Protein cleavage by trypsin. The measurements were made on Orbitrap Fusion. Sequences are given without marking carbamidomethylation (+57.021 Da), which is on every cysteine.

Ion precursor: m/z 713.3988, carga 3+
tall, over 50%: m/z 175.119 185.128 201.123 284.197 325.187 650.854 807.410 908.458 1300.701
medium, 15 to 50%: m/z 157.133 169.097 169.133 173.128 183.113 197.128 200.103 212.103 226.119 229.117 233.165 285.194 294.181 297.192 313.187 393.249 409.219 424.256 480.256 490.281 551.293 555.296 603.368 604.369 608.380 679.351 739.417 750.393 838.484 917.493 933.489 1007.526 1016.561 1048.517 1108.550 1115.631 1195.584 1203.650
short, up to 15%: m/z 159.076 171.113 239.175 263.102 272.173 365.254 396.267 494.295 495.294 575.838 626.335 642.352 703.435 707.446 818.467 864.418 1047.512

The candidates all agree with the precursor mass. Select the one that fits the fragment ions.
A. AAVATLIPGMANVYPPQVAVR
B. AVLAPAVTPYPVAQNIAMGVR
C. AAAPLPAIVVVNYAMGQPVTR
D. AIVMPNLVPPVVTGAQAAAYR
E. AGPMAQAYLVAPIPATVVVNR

D, namely AIVMPNLVPPVVTGAQAAAYR. A count of matched b and y ions gives 2 for A, 4 for B, 2 for C, 17 for D and 2 for E.

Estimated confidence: high
Fragment assignments: {"y1": 175.12, "y3": 409.22, "y4": 480.26, "y5": 551.29, "y6": 679.35, "y7": 750.39, "y8": 807.41, "y9": 908.46, "y10": 1007.53, "y12": 1203.65, "y13": 1300.70, "y13^2": 650.85, "b2": 185.13, "b3": 284.20, "b6": 626.34, "b7": 739.42, "b8": 838.48, "a2": 157.13, "int TG": 159.08, "int VP-CO": 169.13, "int VT-CO": 173.13, "int VT-H2O": 183.11, "int VP": 197.13, "int AQ": 200.10, "int VT": 201.12, "int PN": 212.10, "int VPP": 294.18, "int PNL": 325.19, "int VPPV": 393.25, "int PNLV": 424.26, "int PPVVT": 494.30}